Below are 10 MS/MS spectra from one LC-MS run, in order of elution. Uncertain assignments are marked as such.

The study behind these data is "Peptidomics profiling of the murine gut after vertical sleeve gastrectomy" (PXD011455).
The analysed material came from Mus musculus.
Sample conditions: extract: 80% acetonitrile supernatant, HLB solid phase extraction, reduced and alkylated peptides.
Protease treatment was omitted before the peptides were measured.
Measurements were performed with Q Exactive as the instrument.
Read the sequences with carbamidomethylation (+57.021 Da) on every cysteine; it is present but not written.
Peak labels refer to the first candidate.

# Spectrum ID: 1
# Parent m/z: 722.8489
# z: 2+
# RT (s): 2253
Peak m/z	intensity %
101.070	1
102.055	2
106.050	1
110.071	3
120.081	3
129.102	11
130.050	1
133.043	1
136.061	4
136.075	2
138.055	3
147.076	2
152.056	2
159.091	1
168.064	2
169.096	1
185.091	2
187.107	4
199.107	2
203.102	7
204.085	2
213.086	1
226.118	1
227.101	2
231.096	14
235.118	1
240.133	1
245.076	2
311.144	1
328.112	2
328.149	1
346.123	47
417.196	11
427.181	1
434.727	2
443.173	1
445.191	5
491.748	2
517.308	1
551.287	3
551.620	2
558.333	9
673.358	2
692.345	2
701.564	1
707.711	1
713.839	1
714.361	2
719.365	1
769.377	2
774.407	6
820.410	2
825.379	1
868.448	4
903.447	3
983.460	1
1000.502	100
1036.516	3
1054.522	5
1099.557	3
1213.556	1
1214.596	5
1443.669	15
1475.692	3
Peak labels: 558.333: y6; 673.358: y7 +D; 774.407: y8 +T; 903.447: y9 +E; 1000.502: y10 +P; 1214.596: y12 +DV; 231.096: b2 +TE; 346.123: b3 +D; 445.191: b4 +V; 1213.556: b11; 491.748: y10-H2O 2+; 213.086: b2-H2O; 328.112: b3-H2O; 427.181: b4-H2O; 203.102: a2; 417.196: a4; 713.839: p-H2O 2+; 199.107: int(PE-CO); 227.101: int(PE); 245.076: int(ED); 328.149: int(PET); 443.173: int(PETD); 102.055: imm E
Plausible peptides: {"TEDVPETDARVVGG": 0.99}
Elemental formula: C59H97N17O25 | Monoisotopic mass: 1443.6842 Da | Bonds covered: 8 of 13 | Species: Mus musculus | Precursor neutral mass: 1443.683 Da

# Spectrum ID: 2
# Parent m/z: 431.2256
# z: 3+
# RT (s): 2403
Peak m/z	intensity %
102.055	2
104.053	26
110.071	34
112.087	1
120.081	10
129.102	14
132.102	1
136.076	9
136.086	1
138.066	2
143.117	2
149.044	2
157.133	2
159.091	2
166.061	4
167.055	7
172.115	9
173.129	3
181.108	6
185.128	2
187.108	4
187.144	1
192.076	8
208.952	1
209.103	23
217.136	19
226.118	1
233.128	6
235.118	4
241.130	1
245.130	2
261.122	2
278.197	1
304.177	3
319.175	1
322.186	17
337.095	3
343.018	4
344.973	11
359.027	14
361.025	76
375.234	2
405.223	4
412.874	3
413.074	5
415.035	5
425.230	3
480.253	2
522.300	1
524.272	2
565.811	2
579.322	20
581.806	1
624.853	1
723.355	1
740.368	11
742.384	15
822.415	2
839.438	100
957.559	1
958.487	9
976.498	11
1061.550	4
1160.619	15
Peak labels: 375.234: y3 +TRV; 522.300: y4 +F; 579.322: y5 +G; 742.384: y6 +Y; 839.438: y7 +P; 976.498: y8 +H; 524.272: y9 2+ +A; 1160.619: y10 +L; 245.130: b2 +ML; 822.415: y7-NH3; 958.487: y8-H2O; 217.136: a2; 157.133: int(LA-CO); 181.108: int(AH-CO); 185.128: int(LA); 209.103: int(AH); 233.128: int(PY-CO); 235.118: int(HP); 261.122: int(PY); 322.186: int(LAH); 405.223: int(FTR); 104.053: imm M; 110.071: imm H; 112.087: imm R-NH3; 120.081: imm F; 136.076: imm Y
Plausible peptides: {"MLAHPYGFTRV": 0.99}
Elemental formula: C60H90N16O14S | Monoisotopic mass: 1290.6543 Da | Bonds covered: 8 of 10 | Precursor neutral mass: 1290.655 Da

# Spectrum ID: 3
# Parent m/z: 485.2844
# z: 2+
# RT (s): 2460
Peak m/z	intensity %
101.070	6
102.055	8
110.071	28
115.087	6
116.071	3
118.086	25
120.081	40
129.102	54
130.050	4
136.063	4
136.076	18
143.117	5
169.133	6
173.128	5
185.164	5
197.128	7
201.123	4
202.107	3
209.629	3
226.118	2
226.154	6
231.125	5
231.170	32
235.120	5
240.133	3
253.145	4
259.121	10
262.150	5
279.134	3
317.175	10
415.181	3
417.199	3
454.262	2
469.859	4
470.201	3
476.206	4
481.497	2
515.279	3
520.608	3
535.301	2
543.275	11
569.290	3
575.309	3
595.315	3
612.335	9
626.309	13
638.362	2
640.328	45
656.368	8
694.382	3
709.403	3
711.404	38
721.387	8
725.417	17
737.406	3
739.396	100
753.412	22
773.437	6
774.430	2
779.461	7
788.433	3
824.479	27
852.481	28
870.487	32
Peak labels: 118.086: y1 +V; 231.170: y2 +L; 773.437: y7; 870.487: y8 +P; 197.128: b2 +VP; 454.262: b4 +KE; 569.290: b5 +D; 626.309: b6 +G; 739.396: b7 +I; 852.481: b8 +L; 721.387: b7-H2O; 169.133: a2; 711.404: a7; 824.479: a8; 415.181: int(EDGI); 640.328: int(PKEDGI); 102.055: imm E
Plausible peptides: {"VPKEDGILV": 0.98}
Elemental formula: C44H76N10O14 | Monoisotopic mass: 968.5542 Da | Bonds covered: 7 of 8 | Species: Mus musculus | Precursor neutral mass: 968.554 Da

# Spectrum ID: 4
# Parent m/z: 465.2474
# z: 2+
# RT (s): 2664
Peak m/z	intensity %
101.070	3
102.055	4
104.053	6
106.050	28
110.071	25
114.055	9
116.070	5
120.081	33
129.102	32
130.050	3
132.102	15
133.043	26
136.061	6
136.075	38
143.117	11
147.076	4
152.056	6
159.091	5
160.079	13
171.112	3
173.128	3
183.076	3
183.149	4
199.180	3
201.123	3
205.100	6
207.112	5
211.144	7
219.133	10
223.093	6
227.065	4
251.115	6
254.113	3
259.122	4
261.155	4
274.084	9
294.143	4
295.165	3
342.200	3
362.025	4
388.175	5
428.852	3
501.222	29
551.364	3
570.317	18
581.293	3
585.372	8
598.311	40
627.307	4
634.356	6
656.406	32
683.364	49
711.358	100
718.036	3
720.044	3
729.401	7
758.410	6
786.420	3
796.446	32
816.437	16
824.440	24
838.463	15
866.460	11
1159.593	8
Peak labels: 106.050: y1 +S; 219.133: y2 +I; 585.372: y5 +RPL; 656.406: y6 +A; 816.437: y7 +C; 114.055: b1 +(ac)-A; 274.084: b2 +C; 501.222: b4 +AR; 251.115: b4 2+; 711.358: b6 +PL; 824.440: b7 +I; 201.123: y2-H2O; 683.364: a6; 796.446: a7; 388.175: int(CAR); 133.043: imm C(cam)
Plausible peptides: {"(ac)-ACARPLIS": 0.95}
Elemental formula: C39H68N12O12S | Monoisotopic mass: 928.4800 Da | Bonds covered: 6 of 7 | Species: Mus musculus | Precursor neutral mass: 928.480 Da

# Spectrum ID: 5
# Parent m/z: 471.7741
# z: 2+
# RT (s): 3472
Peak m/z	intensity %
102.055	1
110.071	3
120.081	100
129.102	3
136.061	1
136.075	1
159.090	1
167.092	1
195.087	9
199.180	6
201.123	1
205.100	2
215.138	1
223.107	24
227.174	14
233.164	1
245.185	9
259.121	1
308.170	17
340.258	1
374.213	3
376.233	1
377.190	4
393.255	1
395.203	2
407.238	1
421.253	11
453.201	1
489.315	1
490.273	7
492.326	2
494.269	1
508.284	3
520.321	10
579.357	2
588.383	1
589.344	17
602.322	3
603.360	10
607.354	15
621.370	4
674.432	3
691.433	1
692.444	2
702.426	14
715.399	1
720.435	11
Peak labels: 223.107: y2 +FG; 195.087: b2 +GH; 308.170: b3 +I; 421.253: b4 +L; 520.321: b5 +V; 607.354: b6 +S; 720.435: b7 +L; 589.344: b6-H2O; 702.426: b7-H2O; 167.092: a2; 492.326: a5; 579.357: a6; 692.444: a7; 199.180: int(IL-CO); 201.123: int(SL); 227.174: int(IL); 110.071: imm H; 120.081: imm F
Plausible peptides: {"GHILVSLFG": 0.95}
Elemental formula: C45H71N11O11 | Monoisotopic mass: 941.5335 Da | Bonds covered: 6 of 8 | Species: Mus musculus | Precursor neutral mass: 941.534 Da

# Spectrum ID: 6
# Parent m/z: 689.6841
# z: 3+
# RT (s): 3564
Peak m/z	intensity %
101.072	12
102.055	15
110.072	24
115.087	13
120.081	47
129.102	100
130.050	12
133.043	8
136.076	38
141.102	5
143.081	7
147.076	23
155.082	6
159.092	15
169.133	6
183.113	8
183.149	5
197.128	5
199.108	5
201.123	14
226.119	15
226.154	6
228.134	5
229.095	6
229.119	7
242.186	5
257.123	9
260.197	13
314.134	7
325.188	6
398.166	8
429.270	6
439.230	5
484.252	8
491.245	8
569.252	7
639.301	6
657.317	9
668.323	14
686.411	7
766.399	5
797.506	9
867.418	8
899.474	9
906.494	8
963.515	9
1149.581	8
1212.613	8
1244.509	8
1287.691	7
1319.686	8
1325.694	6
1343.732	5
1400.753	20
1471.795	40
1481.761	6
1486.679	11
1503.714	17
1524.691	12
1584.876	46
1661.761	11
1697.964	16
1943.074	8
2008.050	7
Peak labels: none made
Plausible peptides: unknown
Precursor neutral mass: 2066.030 Da

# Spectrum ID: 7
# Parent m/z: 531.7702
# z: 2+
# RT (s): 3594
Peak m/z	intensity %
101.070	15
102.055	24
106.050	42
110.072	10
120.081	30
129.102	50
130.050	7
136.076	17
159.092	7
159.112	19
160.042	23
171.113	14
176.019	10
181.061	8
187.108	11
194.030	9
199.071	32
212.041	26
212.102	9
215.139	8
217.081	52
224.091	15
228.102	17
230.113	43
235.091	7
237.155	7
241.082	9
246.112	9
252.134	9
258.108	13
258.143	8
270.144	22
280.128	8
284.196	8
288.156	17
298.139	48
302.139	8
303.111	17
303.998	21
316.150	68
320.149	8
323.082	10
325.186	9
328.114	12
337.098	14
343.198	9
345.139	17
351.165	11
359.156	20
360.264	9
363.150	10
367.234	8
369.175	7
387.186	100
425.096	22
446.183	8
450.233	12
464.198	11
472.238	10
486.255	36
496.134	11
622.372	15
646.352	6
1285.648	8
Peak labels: 106.050: y1 +S; 235.091: y2 +E; 363.150: y3 +Q; 464.198: y4 +T; 130.050: b1 +(ac)-S; 217.081: b2 +S; 316.150: b3 +V; 387.186: b4 +A; 486.255: b5 +V; 345.139: y3-H2O; 446.183: y4-H2O; 199.071: b2-H2O; 298.139: b3-H2O; 369.175: b4-H2O; 102.055: a1; 288.156: a3; 159.112: int(SV-CO); 171.113: int(VA); 187.108: int(SV); 212.102: int(TQ-H2O); 215.139: int(LT); 230.113: int(TQ); 258.108: int(QE); 258.143: int(SVA); 284.196: int(AVL); 325.186: int(LTQ-H2O); 343.198: int(LTQ); 359.156: int(TQE); 472.238: int(LTQE); 101.070: imm Q
Plausible peptides: {"(ac)-SSVAVLTQES": 0.99}
Elemental formula: C44H75N11O19 | Monoisotopic mass: 1061.5241 Da | Bonds covered: 9 of 9 | Species: Mus musculus | Precursor neutral mass: 1061.526 Da

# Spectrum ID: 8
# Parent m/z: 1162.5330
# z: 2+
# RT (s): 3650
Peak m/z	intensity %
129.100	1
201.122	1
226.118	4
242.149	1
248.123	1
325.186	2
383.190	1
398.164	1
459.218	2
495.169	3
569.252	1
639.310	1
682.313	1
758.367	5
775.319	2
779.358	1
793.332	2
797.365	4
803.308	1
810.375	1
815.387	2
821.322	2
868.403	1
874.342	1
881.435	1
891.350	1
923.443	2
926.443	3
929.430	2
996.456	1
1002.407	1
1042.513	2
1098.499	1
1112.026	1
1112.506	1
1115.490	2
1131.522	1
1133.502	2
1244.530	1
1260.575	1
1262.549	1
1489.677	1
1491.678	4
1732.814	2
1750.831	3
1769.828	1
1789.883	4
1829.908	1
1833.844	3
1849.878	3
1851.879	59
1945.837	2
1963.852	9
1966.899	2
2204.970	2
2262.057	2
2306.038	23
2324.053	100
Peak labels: none made
Plausible peptides: none found
Precursor neutral mass: 2323.051 Da

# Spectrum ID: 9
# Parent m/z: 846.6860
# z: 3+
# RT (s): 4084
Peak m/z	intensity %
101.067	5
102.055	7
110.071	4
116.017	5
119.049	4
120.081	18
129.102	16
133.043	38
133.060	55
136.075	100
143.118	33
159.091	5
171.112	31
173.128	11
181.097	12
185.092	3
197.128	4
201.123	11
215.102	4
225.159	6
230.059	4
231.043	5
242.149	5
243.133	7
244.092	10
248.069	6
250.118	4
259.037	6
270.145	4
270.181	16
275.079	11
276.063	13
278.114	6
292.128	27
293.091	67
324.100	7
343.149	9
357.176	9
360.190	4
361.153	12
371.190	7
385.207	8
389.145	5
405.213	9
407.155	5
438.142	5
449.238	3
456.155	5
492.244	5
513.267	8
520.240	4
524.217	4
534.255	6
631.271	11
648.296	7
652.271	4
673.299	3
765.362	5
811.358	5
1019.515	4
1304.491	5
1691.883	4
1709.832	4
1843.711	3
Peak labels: none made
Plausible peptides: unknown
Precursor neutral mass: 2537.036 Da

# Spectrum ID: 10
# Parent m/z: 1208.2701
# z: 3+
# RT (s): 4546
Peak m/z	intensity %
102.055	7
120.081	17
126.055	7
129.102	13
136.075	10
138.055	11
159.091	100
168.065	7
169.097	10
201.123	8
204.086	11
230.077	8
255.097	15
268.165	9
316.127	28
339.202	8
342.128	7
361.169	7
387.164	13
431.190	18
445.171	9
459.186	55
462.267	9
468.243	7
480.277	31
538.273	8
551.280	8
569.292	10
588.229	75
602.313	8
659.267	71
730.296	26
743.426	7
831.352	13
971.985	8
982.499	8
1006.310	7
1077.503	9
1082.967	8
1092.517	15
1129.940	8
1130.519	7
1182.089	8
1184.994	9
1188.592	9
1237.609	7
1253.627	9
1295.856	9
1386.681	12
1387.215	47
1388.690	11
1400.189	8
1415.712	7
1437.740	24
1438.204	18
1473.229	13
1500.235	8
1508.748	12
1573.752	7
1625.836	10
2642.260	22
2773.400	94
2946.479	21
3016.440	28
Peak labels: none made
Plausible peptides: unassigned
Precursor neutral mass: 3621.788 Da